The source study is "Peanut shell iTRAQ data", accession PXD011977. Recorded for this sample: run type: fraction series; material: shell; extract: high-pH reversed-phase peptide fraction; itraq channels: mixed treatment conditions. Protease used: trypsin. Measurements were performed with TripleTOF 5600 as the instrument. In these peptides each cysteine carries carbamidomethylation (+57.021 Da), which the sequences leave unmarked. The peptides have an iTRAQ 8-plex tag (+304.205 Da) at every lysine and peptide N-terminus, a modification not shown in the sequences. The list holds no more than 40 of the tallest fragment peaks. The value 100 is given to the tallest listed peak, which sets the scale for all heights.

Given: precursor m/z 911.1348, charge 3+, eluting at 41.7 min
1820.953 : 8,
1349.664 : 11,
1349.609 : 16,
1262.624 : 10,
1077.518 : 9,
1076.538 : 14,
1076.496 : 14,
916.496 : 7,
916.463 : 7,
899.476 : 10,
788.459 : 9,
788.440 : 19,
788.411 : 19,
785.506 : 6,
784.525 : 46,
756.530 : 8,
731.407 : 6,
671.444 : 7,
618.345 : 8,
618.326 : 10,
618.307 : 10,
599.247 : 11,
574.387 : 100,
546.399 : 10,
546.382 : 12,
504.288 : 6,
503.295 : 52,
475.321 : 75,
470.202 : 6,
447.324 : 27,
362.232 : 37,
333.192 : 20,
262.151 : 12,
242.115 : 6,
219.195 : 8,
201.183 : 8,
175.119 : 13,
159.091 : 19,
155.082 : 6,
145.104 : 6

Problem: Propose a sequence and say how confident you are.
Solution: GLVPLPGSNNESWCQGLDGLASR
Match confidence: 99%

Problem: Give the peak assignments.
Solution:
155.082 → internal PG
159.091 → imm W
175.119 → y1
242.115 → internal PGS
262.151 → y2
333.192 → y3
362.232 → b1
447.324 → a2
470.202 → internal PGSNN
475.321 → b2
503.295 → y5
546.399 → a3
574.387 → b3
599.247 → internal PGSNNE
618.326 → y6
671.444 → b4
731.407 → y7
756.530 → a5
784.525 → b5
788.440 → y8
899.476 → y9-NH3
916.496 → y9
1076.496 → y10
1349.609 → y12

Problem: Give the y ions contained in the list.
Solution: y1, y2, y3, y5, y6, y7, y8, y9, y10 and y12.

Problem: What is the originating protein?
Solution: Fructose-bisphosphate aldolase (Ahy_B09g099913, A0A444XV97), residues 146 to 168; it is shared, with other genes numbering 1.